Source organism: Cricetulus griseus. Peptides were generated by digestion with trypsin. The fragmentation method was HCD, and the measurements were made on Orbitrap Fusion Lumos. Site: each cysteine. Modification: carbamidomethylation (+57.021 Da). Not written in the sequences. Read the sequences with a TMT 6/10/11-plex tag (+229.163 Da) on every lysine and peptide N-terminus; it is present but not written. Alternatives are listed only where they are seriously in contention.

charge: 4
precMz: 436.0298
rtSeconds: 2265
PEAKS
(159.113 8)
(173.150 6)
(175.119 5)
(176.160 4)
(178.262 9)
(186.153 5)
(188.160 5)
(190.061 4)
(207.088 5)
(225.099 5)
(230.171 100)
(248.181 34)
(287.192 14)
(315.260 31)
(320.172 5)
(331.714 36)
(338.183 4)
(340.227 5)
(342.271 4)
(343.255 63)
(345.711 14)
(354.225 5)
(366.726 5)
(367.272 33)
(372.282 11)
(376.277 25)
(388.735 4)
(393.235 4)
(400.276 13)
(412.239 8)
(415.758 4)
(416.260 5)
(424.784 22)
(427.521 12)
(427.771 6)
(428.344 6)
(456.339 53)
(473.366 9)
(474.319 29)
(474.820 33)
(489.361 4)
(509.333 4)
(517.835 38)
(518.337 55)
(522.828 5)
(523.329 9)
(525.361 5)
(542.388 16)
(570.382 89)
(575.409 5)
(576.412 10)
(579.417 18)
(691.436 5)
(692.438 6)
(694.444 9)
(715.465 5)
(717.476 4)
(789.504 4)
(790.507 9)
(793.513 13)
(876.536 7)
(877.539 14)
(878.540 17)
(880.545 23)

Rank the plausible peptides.
ILNHSVDKK (prob. 99%)

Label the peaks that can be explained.
376.277	y1
367.272	y2^2
424.784	y3^2
474.319	y4^2
517.835	y5^2
343.255	b1
456.339	b2
570.382	b3
354.225	b4^2
345.711	b4-NH3^2
388.735	b5-H2O^2
315.260	a1
428.344	a2
542.388	a3
207.088	int. HS-H2O
225.099	int. HS
230.171	cleaved tag
474.820	y4^2+i

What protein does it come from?
Chromodomain-helicase-DNA-binding protein 4 (Chd4, A0A9J7GE95), residues 627 to 635; the same sequence is also encoded elsewhere (other genes: 1).